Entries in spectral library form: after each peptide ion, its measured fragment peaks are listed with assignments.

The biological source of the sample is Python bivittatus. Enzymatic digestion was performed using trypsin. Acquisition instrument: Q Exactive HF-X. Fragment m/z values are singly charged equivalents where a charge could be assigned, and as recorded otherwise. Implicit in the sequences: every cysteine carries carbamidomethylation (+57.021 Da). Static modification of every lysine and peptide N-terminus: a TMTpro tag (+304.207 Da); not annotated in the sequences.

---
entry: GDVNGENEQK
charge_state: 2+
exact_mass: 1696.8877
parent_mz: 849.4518
mzs: [173.150,175.119,211.108,230.170,232.177,233.180,305.214,323.224,362.236,388.288,451.320,477.263,561.367,562.351,576.331,579.378,593.360,690.373,697.348,708.421,747.396,822.463,826.940,832.521,876.438,893.465,951.505,990.478,1008.527,1091.527,1105.542,1119.522,1122.571,1136.550,1221.640,1230.551,1247.579,1265.590,1376.653,1387.653,1393.684,1451.704,1465.728,1468.733,1502.705,1507.723,1518.745,1519.735,1524.752,1536.757,1541.773,1633.784,1679.868,1697.892]
intensities: [109,120,216,960,197,536,685,113,241,290,1509,1641,104,296,707,695,113,708,106,406,304,756,121,116,882,112,181,644,768,153,149,729,621,176,677,128,867,269,130,141,494,123,235,399,141,363,128,852,1957,4263,6865,335,1674,10000]
assignment: [null,null,null,null,null,null,"tag ion",null,"b1",null,"y1","b2","y2-H2O","y2-NH3","b3","y2",null,"b4",null,"y3","b5","y4",null,null,"b6",null,"y5","b7","y6","a8","y7-NH3","b8","y7",null,"y8","b9-NH3","b9",null,null,null,null,null,null,null,null,null,null,null,null,null,null,null,null,"precursor"]
Assignment confidence: confident, 99%

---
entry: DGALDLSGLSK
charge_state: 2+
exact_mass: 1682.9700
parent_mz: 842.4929
mzs: [110.072,120.081,136.076,173.150,175.119,179.170,230.170,232.177,233.180,305.214,323.225,383.156,388.288,418.298,420.241,433.273,451.320,454.193,477.263,520.305,538.352,548.300,565.363,609.389,625.384,651.436,661.384,695.406,703.412,708.458,776.411,795.489,798.411,805.511,808.490,876.546,879.525,889.495,903.521,908.574,958.517,976.526,995.514,1016.605,1023.600,1033.549,1108.622,1118.638,1136.686,1146.632,1233.663,1251.677,1264.743,1298.690,1379.769,1451.803,1454.816,1505.826,1509.842,1522.838,1527.855,1665.968,1683.975,2305.305]
intensities: [739,477,173,170,635,188,1833,361,715,1174,359,341,475,185,1824,198,2031,277,402,379,1827,1096,262,232,198,407,878,215,213,1202,3284,1476,210,557,173,227,425,1116,500,1875,184,687,239,250,711,701,318,275,377,817,429,173,1034,170,335,297,197,403,522,2876,5234,756,10000,379]
assignment: [null,null,null,null,null,null,null,null,null,"tag ion",null,null,null,null,"b1",null,"y1",null,"b2","a3","y2","b3",null,null,null,"y3","b4",null,null,"y4","b5","y5",null,null,null,null,null,"b6",null,"y6","b7-H2O","b7",null,null,"y7","b8",null,"a9","y8","b9","b10",null,"y10",null,null,null,null,null,null,null,null,null,"precursor",null]
Assignment confidence: confident, 99%

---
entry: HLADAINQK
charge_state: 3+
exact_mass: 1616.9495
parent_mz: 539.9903
mzs: [110.072,157.134,175.119,185.129,187.071,194.648,207.643,221.640,226.082,230.170,233.180,276.216,281.679,299.703,300.155,305.214,370.713,388.288,414.279,442.274,451.320,527.363,555.358,561.369,562.352,579.379,589.363,600.331,626.394,658.384,659.366,676.395,693.422,704.391,723.410,741.421,784.464,812.459,879.538,918.520,922.532,924.538,1078.654]
intensities: [280,219,100,213,157,183,804,1251,114,354,151,116,126,105,327,994,139,492,781,4963,1791,495,2206,322,425,540,108,243,1420,488,104,430,1042,160,101,10000,311,2092,159,245,134,131,147]
assignment: ["imm(H)","int LA-CO",null,"int LA","int AD",null,null,"b1 2+",null,null,null,null,"y2-NH3 2+",null,"int LAD","tag ion",null,null,"a1","b1","y1","a2","b2","y2-H2O","y2-NH3","y2",null,null,"b3",null,null,"y3-NH3","y3",null,"b4-H2O","b4","a5","b5",null,null,null,null,null]
Assignment confidence: confident, 99%

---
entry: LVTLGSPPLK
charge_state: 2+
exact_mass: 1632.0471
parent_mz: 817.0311
mzs: [110.072,120.081,136.076,175.119,179.170,230.170,232.177,233.180,288.203,305.214,308.197,323.225,379.759,388.288,390.304,417.296,418.299,434.257,451.320,489.372,517.367,529.347,534.359,547.341,564.405,574.388,580.364,597.375,598.374,600.404,601.380,602.389,603.391,618.415,661.457,678.382,703.504,713.488,727.431,731.499,757.509,758.510,788.521,845.543,847.557,857.543,875.553,902.564,955.559,1015.647,1116.696,1182.739,1215.763,1332.811,1403.894,1454.909,1459.921,1471.796,1471.918,1476.807,1476.932,1615.041,1632.937,1633.053]
intensities: [952,709,483,509,179,1670,451,804,244,1796,156,1379,227,539,1353,156,4348,539,3516,384,2817,246,158,343,415,253,294,286,565,276,229,249,773,2100,1671,380,340,479,157,1277,153,10000,1512,1122,802,825,2842,1769,226,668,916,204,603,169,272,291,233,221,2155,732,2356,419,942,5557]
assignment: [null,null,null,null,null,null,null,null,null,"tag ion","int PPL",null,null,null,"a1",null,"b1",null,"y1","a2","b2",null,null,null,"y2",null,null,null,null,"b3-H2O",null,null,null,"b3","y3",null,"a4","b4-H2O",null,"b4",null,"y4","b5","y5","a6","b6-H2O","b6","y6",null,"y7","y8","b9","y9",null,null,null,null,null,null,null,null,null,null,"precursor"]
Assignment confidence: confident, 99%

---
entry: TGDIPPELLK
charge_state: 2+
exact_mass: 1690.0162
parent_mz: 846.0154
mzs: [110.072,120.081,169.134,175.119,197.128,230.170,232.140,232.177,233.180,235.119,305.214,310.213,323.225,324.157,362.236,388.288,404.283,406.262,418.299,437.239,451.320,463.284,475.320,506.328,522.329,550.324,564.404,577.309,578.311,663.401,677.488,691.395,696.428,701.416,771.474,788.447,788.516,806.531,830.459,839.500,840.500,843.512,903.584,939.521,967.517,1000.636,1014.543,1064.570,1113.721,1127.631,1135.643,1163.637,1240.711,1248.728,1276.722,1285.770,1389.805,1472.843,1529.889,1534.903,1601.883,1619.899,1673.019,1691.025]
intensities: [2291,293,556,206,805,1711,223,320,724,218,1332,733,504,461,202,414,760,897,232,486,3616,250,1011,219,325,807,1445,203,9678,858,1113,5083,214,566,383,694,206,402,2211,278,1124,741,1698,990,4661,10000,692,1064,1257,541,1777,2654,442,421,1855,349,433,875,1613,2795,204,216,251,6304]
assignment: [null,null,null,null,null,null,null,null,null,null,"tag ion",null,null,"int PPE",null,null,null,"b1",null,"int IPPE","y1","b2",null,null,null,"int PPELL","y2",null,"b3","a4","y3","b4",null,null,null,"b5","y4-H2O","y4",null,null,null,null,"y5",null,null,"y6","b7",null,"y7","b8",null,null,"b9",null,null,"y9",null,null,null,null,null,null,null,"precursor"]
Assignment confidence: confident, 99%